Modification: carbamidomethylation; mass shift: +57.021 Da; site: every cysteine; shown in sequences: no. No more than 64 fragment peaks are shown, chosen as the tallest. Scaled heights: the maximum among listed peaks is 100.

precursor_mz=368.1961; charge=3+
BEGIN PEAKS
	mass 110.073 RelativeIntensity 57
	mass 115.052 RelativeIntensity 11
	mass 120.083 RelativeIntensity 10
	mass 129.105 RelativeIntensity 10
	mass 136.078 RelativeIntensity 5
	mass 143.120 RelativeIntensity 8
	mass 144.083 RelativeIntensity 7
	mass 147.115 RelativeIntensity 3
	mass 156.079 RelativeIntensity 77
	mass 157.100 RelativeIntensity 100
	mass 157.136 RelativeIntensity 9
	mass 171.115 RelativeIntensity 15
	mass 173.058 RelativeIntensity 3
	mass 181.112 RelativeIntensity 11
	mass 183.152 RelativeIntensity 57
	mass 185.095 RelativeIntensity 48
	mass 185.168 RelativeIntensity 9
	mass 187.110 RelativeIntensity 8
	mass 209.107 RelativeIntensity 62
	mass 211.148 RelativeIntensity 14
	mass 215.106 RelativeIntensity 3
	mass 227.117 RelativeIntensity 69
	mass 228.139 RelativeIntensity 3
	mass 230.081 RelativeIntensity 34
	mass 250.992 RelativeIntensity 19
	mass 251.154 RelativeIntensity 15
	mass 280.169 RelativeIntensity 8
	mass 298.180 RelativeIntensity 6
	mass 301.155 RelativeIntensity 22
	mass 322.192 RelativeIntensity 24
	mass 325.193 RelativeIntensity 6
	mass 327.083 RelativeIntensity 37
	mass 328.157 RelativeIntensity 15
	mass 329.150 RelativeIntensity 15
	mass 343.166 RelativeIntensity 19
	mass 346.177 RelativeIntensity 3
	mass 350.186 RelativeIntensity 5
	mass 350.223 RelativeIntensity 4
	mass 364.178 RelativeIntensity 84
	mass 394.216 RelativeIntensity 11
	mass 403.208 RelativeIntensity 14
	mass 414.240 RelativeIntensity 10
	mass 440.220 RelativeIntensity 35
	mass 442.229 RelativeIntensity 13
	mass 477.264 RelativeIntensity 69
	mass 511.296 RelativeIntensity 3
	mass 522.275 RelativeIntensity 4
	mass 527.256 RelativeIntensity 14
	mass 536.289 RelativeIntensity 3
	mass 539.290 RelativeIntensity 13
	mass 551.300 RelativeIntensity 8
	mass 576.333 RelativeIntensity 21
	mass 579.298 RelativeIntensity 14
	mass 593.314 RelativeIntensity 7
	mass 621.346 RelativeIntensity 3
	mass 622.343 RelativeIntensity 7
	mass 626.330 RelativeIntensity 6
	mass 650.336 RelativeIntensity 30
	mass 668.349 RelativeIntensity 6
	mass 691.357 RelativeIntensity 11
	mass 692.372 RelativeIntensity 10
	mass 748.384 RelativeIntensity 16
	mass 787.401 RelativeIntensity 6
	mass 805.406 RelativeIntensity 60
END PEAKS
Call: SPLGGDVLHAH
Estimated confidence: 0.99
PTMs: none
Calculated mass: 1101.5567 Da
Error: +8.8 ppm
Intensity explained: 78%
Cleavages seen: 9 of 10
Protein match: SAM pointed domain-containing Ets transcription factor (SPDEF, O95238)
Residues: 195-205
Peak annotations: 110.073 [Imm-H], 115.052 [internal GG], 143.120 [internal LG-CO], 156.079 [y1], 157.100 [a2], 171.115 [internal LG], 173.058 [internal GD], 183.152 [internal PL-CO], 185.095 [b2], 187.110 [internal DV-CO], 209.107 [y2-H2O], 211.148 [internal PL], 215.106 [internal DV], 227.117 [y2], 228.139 [internal LGG], 230.081 [internal GGD], 251.154 [internal LH], 280.169 [b3-H2O], 298.180 [b3], 322.192 [internal LHA], 325.193 [internal PLGG], 329.150 [internal GGDV], 343.166 [internal LGGD], 350.223 [internal VLH], 364.178 [y3], 394.216 [b5-H2O], 403.208 [y8 2+], 440.220 [internal PLGGD], 477.264 [y4], 527.256 [b6], 539.290 [internal PLGGDV], 576.333 [y5], 626.330 [b7], 691.357 [y6], 748.384 [y7], 787.401 [y8-H2O], 805.406 [y8]

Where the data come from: This sample is of Homo sapiens origin. Tandem mass spectra were obtained by HCD.